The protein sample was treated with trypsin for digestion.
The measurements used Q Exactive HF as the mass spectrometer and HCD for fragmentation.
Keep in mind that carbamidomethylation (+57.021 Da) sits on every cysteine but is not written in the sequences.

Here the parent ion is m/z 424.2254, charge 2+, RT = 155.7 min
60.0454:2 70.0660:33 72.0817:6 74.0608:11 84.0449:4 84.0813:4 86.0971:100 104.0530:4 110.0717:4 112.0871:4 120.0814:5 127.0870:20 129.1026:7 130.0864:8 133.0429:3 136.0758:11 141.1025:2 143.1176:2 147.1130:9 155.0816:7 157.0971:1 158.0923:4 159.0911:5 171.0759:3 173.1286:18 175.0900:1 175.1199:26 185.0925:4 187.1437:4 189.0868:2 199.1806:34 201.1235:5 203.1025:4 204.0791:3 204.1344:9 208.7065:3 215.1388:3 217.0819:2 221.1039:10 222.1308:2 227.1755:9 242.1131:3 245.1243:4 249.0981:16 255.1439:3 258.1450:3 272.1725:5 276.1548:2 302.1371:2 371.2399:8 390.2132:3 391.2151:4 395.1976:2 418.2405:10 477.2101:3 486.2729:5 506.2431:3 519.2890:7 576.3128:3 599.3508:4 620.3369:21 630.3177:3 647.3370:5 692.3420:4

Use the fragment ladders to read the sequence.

The uncharged mass of the precursor at m/z 424.2254 (2+) is 846.436 Da.

We read the y series from the C-terminus, starting from water plus a proton (19.018):
y1 175.1199: +156.1021 = R
y2 272.1725: +97.0526 = P
y3 371.2399: +99.0674 = V
y4 486.2729: +115.0330 = D
y5 599.3508: +113.0779 = L/I
Gap between the last y ion and the whole peptide (MH+): 248.09 = a gap (could be M(+15.99) + T, in either order)

b series from the N-terminal end, starting value H+ (1.007):
b2 249.0981: +248.0908 = a gap (could be M(+15.99) + T, in either order)
b4 477.2101: +228.1120 = a gap (could be D + L/I, or E + V, or M + P, in either order)
(MH+ - H2O) less the final b ion: 352.22 = residues not identified by this step

Together the steps give <gap 248.0908>LDVPR, with each open stretch written as its mass. Mass does not tell L from I, so L stands for either.

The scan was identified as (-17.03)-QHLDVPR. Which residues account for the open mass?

Gap 248.0908 -> (-17.03)-QH (248.091)
Its calculated mass is 846.435 Da, and the precursor gives 846.436.

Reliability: 0.99
Peak assignments:
y1: 175.1199
y2: 272.1725
y3: 371.2399
y4: 486.2729
y5: 599.3508
b2: 249.0981
b4: 477.2101
y1-NH3: 158.0923
y2-NH3: 255.1439
a1: 84.0449
a2: 221.1039
imm. P: 70.0660
imm. V: 72.0817
imm. L/I: 86.0971
imm. H: 110.0717
imm. R-NH3: 112.0871